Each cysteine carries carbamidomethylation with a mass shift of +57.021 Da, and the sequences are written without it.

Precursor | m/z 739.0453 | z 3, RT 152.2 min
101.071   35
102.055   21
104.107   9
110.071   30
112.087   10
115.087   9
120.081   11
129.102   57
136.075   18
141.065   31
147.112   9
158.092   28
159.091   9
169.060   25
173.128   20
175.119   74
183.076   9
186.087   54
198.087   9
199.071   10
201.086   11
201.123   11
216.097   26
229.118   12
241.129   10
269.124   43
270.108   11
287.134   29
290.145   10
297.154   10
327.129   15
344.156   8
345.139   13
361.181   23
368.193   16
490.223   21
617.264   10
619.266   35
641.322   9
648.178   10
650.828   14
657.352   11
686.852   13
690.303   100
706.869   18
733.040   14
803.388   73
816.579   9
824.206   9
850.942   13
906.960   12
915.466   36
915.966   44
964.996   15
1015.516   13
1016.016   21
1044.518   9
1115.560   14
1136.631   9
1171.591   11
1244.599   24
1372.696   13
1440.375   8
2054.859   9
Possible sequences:
- ANTVESQLKEAQLLAEEADR [0.99]
Modifications: none
Monoisotopic mass: 2214.1128 Da
Precursor mass error: +0.6 ppm
Explained intensity: 76%
Backbone bonds with an ion: 15 of 19
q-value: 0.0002
Neutral mass: 2214.114 Da
Residues the ladder does not order: A1-N2, S6-L8, Q12-L13
Ion assignments:
| m/z | ion |
|---|---|
| 101.071 | immonium Q |
| 102.055 | immonium E |
| 112.087 | immonium R-NH3 |
| 158.092 | a2 |
| 169.060 | b2-NH3 |
| 173.128 | internal TV-CO |
| 175.119 | y1 |
| 183.076 | internal EA-H2O |
| 186.087 | b2 |
| 198.087 | internal NT-H2O |
| 201.086 | internal EA |
| 201.123 | internal TV |
| 216.097 | internal NT |
| 229.118 | internal VE |
| 269.124 | b3-H2O |
| 270.108 | b3-NH3 |
| 287.134 | b3 |
| 290.145 | y2 |
| 327.129 | internal ESQ-H2O |
| 344.156 | y3-NH3 |
| 345.139 | internal ESQ |
| 361.181 | y3 |
| 368.193 | b4-H2O |
| 490.223 | y4 |
| 619.266 | y5 |
| 641.322 | b12-H2O++ |
| 686.852 | y12++ |
| 690.303 | y6 |
| 706.869 | b13++ |
| 733.040 | precursor-H2O+++ |
| 803.388 | y7 |
| 850.942 | y15++ |
| 915.466 | y16++ |
| 915.966 | y16++ 13C |
| 964.996 | y17++ |
| 1015.516 | y18++ |
| 1016.016 | y18++ 13C |
| 1044.518 | y9 |
| 1115.560 | y10 |
| 1171.591 | b11 |
| 1244.599 | y11 |
| 1372.696 | y12 |

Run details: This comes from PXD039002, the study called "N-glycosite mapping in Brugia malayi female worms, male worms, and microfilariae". The sample derives from Brugia malayi. Recorded for this sample: material: whole worms; time: adult male; treatment: PNGase F deglycosylation in 18O water; extract: total tryptic peptides (no enrichment). The proteins underwent trypsin digestion. For these measurements the instrument was Q Exactive.